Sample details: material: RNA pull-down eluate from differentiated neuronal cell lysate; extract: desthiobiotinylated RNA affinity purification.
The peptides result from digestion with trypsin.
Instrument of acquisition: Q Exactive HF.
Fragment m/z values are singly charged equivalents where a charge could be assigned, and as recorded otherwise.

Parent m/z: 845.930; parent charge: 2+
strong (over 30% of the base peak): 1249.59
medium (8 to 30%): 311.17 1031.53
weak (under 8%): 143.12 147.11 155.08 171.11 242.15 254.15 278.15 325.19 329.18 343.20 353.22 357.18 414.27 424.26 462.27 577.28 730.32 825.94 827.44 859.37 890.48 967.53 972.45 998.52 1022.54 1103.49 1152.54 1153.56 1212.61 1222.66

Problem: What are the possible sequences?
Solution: AVASLPPEQMFELMK (very high, 99%)

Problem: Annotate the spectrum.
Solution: y1 (147.11) | y2 (278.15) | y9 (1152.54) | y10 (1249.59) | b2 (171.11) | b3 (242.15) | b4 (329.18) | b4-H2O (311.17) | b5-H2O (424.26) | a2 (143.12) | int(PPEQMF) (730.32)